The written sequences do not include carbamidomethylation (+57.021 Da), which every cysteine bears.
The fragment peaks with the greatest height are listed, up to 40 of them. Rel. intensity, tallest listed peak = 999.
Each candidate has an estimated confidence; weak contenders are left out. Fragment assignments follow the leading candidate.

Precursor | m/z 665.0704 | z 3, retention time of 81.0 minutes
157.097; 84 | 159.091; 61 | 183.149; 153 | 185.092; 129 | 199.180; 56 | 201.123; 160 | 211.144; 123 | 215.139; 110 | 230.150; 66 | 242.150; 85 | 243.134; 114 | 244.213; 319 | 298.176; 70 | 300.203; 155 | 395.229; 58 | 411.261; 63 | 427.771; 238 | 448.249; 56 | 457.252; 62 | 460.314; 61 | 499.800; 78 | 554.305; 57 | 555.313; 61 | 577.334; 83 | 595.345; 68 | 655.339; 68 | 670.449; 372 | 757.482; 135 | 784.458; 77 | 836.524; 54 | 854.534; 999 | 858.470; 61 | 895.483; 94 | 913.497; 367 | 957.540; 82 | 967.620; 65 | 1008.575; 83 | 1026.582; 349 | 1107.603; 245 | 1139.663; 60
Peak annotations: 854.53: y8, 670.45: y6, 913.50: b9, 1026.58: b10, 427.77: y8++, 201.12: int LS, 183.15: int PL-CO, 757.48: y7, 185.09: int PS, 211.14: int PL, 243.13: b2, 215.14: a2, 895.48: b9-H2O, 157.10: int PS-CO, 1008.58: b10-H2O, 298.18: int PLS, 595.35: int PSPLSL, 230.15: int TK, 967.62: y9, 411.26: int IIPS, 457.25: b9++, 460.31: y4, 555.31: int PLSSGI, 1139.66: b11, 395.23: int IPSP, 448.25: b9-H2O++, 836.52: y8-H2O
Putative peptide: IETKPLSSGIIPSPLSLLK (confidence 90%)
Precursor error: +1.1 ppm | Protein: phosphatidylinositol 3-kinase (EHI_095130, C4M4S6) | Protein positions: 32-50 | Measured neutral mass: 1992.189 Da

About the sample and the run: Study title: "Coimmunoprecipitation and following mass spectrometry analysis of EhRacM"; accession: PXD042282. This one is from Entamoeba histolytica HM-1:IMSS. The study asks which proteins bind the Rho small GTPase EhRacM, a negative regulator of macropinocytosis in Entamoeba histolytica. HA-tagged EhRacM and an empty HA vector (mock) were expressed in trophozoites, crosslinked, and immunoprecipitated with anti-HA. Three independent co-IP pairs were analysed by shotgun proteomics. Sample details: strain: HM-1:IMSS; material: trophozoites; genotype: empty vector (pEhEx-HA mock); treatment: DSP crosslinking; medium: BIS medium; extract: anti-HA co-immunoprecipitation eluate. For digestion, trypsin was used. Recorded on Orbitrap Fusion Lumos.